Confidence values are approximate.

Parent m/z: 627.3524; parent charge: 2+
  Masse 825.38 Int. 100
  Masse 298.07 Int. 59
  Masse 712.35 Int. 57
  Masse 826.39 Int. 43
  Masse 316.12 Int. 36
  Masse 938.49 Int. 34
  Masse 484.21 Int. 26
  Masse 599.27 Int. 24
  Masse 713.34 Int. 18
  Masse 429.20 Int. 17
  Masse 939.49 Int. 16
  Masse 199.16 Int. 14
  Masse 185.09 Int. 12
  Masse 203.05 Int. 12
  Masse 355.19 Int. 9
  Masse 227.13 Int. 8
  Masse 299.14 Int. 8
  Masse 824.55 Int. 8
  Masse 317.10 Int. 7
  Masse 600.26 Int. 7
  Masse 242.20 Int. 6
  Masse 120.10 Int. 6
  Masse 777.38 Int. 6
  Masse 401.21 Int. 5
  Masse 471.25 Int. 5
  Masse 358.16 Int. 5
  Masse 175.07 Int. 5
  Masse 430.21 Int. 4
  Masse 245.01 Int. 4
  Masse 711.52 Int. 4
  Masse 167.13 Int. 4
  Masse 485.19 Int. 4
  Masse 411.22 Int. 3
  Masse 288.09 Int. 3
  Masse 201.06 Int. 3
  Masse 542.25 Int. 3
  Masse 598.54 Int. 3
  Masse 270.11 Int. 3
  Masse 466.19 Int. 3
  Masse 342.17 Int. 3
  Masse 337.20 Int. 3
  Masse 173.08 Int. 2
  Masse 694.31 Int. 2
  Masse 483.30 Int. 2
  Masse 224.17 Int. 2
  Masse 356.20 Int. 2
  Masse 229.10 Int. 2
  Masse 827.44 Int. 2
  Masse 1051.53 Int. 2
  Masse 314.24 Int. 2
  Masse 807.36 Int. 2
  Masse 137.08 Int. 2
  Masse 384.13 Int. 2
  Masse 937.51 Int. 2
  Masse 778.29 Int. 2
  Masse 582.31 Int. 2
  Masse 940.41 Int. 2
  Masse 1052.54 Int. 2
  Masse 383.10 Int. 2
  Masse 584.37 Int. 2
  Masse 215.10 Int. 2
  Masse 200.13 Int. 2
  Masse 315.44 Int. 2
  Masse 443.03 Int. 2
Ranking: {"DSLIIIDELGR(+10)": "very high, 99%"}
Modified residues: a heavy SILAC label on R11
Molecular formula: C48[13C]6H94N10[15N]4O19
Calculated mass: 1252.6902 Da
Mass error: +0.0 ppm
Bonds covered: 9 of 10
Protein: DNA mismatch repair protein Msh2 (MSH2, P43246)
Position in protein: 742-752
Order not shown by the fragments: D1-S2
Annotated peaks:
m/z 167.13: y1-H2O
m/z 175.07: a2
m/z 185.09: y1
m/z 203.05: b2
m/z 224.17: y2-H2O
m/z 242.20: y2
m/z 288.09: a3
m/z 298.07: b3-H2O
m/z 316.12: b3
m/z 337.20: y3-H2O
m/z 355.19: y3
m/z 356.20: y3 M+1
m/z 401.21: a4
m/z 411.22: b4-H2O
m/z 429.20: b4
m/z 430.21: b4 M+1
m/z 466.19: y4-H2O
m/z 484.21: y4
m/z 485.19: y4 M+1
m/z 542.25: b5
m/z 599.27: y5
m/z 600.26: y5 M+1
m/z 694.31: y6-H2O
m/z 712.35: y6
m/z 713.34: y6 M+1
m/z 825.38: y7
m/z 826.39: y7 M+1
m/z 938.49: y8
m/z 939.49: y8 M+1

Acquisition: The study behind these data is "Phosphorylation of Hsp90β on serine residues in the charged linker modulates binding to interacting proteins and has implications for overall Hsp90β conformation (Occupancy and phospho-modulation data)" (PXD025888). The sample was prepared from Homo sapiens. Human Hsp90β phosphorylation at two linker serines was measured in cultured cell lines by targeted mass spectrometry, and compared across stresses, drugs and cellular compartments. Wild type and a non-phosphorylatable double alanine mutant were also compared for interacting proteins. Mass spectrometer used: Orbitrap Fusion. MS2 resolution: low (0.5 m/z tolerance).